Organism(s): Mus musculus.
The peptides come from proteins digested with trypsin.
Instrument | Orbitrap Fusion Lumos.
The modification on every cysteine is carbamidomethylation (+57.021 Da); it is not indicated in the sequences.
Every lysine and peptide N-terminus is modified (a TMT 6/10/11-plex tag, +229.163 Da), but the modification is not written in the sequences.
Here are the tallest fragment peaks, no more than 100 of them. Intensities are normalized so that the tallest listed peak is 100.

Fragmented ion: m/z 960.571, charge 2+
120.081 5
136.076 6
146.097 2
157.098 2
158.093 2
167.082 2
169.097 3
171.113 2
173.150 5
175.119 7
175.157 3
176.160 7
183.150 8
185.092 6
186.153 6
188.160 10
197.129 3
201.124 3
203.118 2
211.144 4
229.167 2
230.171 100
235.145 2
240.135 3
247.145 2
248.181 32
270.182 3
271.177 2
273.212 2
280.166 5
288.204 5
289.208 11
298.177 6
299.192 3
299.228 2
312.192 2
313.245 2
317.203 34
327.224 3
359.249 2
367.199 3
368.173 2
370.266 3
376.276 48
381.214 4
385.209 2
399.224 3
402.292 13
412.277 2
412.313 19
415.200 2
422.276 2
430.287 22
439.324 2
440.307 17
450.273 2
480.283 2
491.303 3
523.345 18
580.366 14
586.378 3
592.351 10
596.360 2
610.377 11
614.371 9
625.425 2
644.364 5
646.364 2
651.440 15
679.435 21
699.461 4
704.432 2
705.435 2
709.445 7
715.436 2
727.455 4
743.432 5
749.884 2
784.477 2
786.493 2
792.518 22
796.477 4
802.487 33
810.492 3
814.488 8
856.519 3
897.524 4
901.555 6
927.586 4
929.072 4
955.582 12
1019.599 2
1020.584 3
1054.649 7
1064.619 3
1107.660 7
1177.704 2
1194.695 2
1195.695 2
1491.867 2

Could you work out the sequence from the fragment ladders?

Converting the precursor at m/z 960.571 (2+) to neutral mass gives 1919.127 Da.

y series from the C-terminal end, starting value H2O + H+ (19.018):
y1 376.276: +357.258 = K(+229.16)
y2 491.303: +115.027 = D
y3 592.351: +101.048 = T
y4 705.435: +113.084 = L/I
y5 802.487: +97.052 = P
y6 901.555: +99.068 = V
y7 1064.619: +163.064 = Y
y8 1177.704: +113.085 = L/I
Last y ion to whole peptide (MH+): 742.43 = unidentified residues

Series: b; read from: N-terminus; start: a proton (1.007):
b1 327.224: +326.217 = P with the terminal +229.16
b2 440.307: +113.083 = L/I
b4 644.364: +204.057 = a mass that would fit G + M(+15.99)
b5 743.432: +99.068 = V
b6 856.519: +113.087 = L/I

Putting the steps together: PL(204.057 Da)VLYVPLTDK. This is not a full sequence. Each L may be isoleucine.

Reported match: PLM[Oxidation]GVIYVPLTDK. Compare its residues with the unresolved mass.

The gap of 204.057 is M[Oxidation]G, calculated 204.057.
Its calculated mass is 1919.121 Da, and the precursor gives 1919.127.

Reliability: confident
Labelled peaks: 136.076: Imm-Y | 230.171: cleaved tag | 270.182: GVI internal | 299.228: a1 | 312.192: PLT internal | 327.224: b1 | 359.249: y1-NH3 | 376.276: y1 | 412.313: a2 | 440.307: b2 | 491.303: y2 | 523.345: b3-CH4SO | 580.366: b4-CH4SO | 592.351: y3 | 644.364: b4 | 679.435: b5-CH4SO | 705.435: y4 | 715.436: a5 | 743.432: b5 | 784.477: y5-H2O | 792.518: b6-CH4SO | 802.487: y5 | 856.519: b6 | 901.555: y6 | 955.582: b7-CH4SO | 1054.649: b8-CH4SO | 1064.619: y7 | 1177.704: y8